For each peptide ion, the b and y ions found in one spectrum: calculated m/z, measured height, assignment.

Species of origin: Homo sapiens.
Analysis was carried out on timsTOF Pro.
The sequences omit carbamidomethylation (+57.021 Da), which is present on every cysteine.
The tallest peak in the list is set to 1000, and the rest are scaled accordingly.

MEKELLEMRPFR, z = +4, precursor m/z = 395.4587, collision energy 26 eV
353.694 663 (y5 2+)
389.185 400 (b3)
418.216 1000 (y6 2+)
419.240 513 (y3)
474.758 881 (y7 2+)
518.228 413 (b4)
531.300 737 (y8 2+)
595.821 462 (y9 2+)
706.382 306 (y5)
948.508 387 (y7)

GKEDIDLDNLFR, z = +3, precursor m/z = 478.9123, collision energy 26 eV
322.187 882 (y2)
430.193 955 (b4)
435.271 809 (y3)
543.277 1000 (b5)
549.314 400 (y4)
658.304 764 (b6)
664.341 764 (y5)
771.388 627 (b7)
777.425 345 (y6)
886.415 545 (b8)
1000.458 473 (b9)

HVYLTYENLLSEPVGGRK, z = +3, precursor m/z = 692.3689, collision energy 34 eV
400.198 376 (b3)
415.230 738 (y8 2+)
417.257 709 (y4)
453.721 646 (b7 2+)
471.772 546 (y9 2+)
510.743 773 (b8 2+)
513.282 404 (b4)
516.325 277 (y5)
567.285 433 (b9 2+)
613.378 1000 (y6)
614.330 347 (b5)
623.827 135 (b10 2+)
742.421 646 (y7)
777.393 844 (b6)
780.391 745 (b13 2+)
829.453 496 (y8)
829.925 610 (b14 2+)
858.436 206 (b15 2+)
906.436 482 (b7)
919.986 312 (y16 2+)
942.537 397 (y9)
969.520 518 (y17 2+)
1020.479 404 (b8)
1055.621 340 (y10)

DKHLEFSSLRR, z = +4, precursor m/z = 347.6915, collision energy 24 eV
309.688 730 (y5 2+)
381.188 730 (b3)
383.222 896 (y6 2+)
447.743 852 (y7 2+)
504.285 991 (y8 2+)
572.815 478 (y9 2+)
607.320 1000 (b10 2+)
618.368 548 (y5)
765.437 374 (y6)

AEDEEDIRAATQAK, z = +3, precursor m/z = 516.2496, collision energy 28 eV
218.150 643 (y2)
316.114 437 (b3)
346.208 523 (y3)
429.761 749 (y8 2+)
487.275 795 (y9 2+)
518.293 464 (y5)
551.796 629 (y10 2+)
616.318 834 (y11 2+)
673.831 1000 (y12 2+)
738.352 437 (y13 2+)
745.432 344 (y7)

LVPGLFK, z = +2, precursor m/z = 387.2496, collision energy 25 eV
294.181 881 (y2)
407.265 464 (y3)
464.287 752 (y4)
561.340 1000 (y5)
660.408 361 (y6)

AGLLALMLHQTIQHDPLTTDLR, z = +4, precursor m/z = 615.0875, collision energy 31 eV
242.150 917 (b3)
288.203 667 (y2)
355.234 712 (b4)
426.271 651 (b5)
504.278 167 (y4)
534.278 409 (y9 2+)
575.326 492 (b11 2+)
605.325 530 (y5)
718.409 599 (y6)
769.402 886 (y13 2+)
815.462 1000 (y7)
837.932 614 (y14 2+)
894.474 417 (y15 2+)
930.489 250 (y8)
959.994 68 (y16 2+)
1016.536 901 (y17 2+)
1067.548 333 (y9)
1195.607 182 (y10)

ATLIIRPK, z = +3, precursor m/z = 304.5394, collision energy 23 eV
244.166 497 (y2)
400.267 331 (y3)
513.351 1000 (y4)
626.435 479 (y5)
739.519 249 (y6)

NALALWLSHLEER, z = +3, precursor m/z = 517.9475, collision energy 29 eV
299.171 875 (b3)
304.162 542 (y2)
342.177 800 (y5 2+)
370.208 675 (b4)
385.693 450 (y6 2+)
433.204 658 (y3)
442.235 508 (y7 2+)
535.275 767 (y8 2+)
546.288 242 (y4)
591.817 608 (y9 2+)
627.336 1000 (y10 2+)
683.347 558 (y5)
683.878 817 (y11 2+)
770.379 933 (y6)
883.463 583 (y7)
1069.542 333 (y8)
1182.627 83 (y9)

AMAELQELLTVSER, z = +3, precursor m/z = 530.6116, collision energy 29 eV
274.122 811 (b3)
391.194 172 (y3)
490.262 733 (y4)
516.249 526 (b5)
591.310 595 (y5)
644.307 224 (b6)
704.394 1000 (y6)
773.350 517 (b7)
817.478 509 (y7)
946.520 396 (y8)

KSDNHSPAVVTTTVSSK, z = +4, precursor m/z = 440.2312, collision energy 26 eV
321.177 293 (y3)
331.161 455 (b3)
335.151 1000 (b6 2+)
383.678 671 (b7 2+)
419.196 994 (b8 2+)
420.245 377 (y4)
445.204 802 (b4)
468.730 407 (b9 2+)
518.265 455 (b10 2+)
521.293 515 (y5)
622.341 688 (y6)
669.295 389 (b6)
723.388 437 (y7)
806.402 383 (b16 2+)
837.385 251 (b8)
936.453 335 (b9)

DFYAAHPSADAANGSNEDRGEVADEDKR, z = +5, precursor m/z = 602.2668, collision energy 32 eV
263.103 407 (b2)
303.214 643 (y2)
367.177 248 (y6 2+)
418.241 399 (y3)
426.166 433 (b3)
547.283 513 (y4)
587.794 353 (y10 2+)
645.308 471 (y11 2+)
662.310 433 (y5)
705.299 277 (b6)
709.829 525 (y12 2+)
733.348 605 (y6)
766.850 290 (y13 2+)
810.366 386 (y14 2+)
832.416 189 (y7)
838.877 1000 (y15 2+)
889.384 382 (b8)
895.899 597 (y16 2+)
931.417 311 (y17 2+)
966.936 365 (y18 2+)
1018.480 386 (y9)
1103.484 441 (y21 2+)
1146.485 172 (b11)

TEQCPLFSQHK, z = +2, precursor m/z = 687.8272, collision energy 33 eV
231.098 702 (b2)
284.172 710 (y2)
359.156 588 (b3)
412.230 579 (y3)
499.262 1000 (y4)
646.331 526 (y5)
856.468 482 (y7)
1016.498 158 (y8)
1091.483 167 (b9)
1144.557 184 (y9)

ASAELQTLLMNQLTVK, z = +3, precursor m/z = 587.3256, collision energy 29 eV
347.229 612 (y3)
472.240 753 (b5)
588.372 518 (y5)
701.346 1000 (b7)
701.410 482 (y12 2+)
814.430 259 (b8)
833.455 635 (y7)
946.539 906 (y8)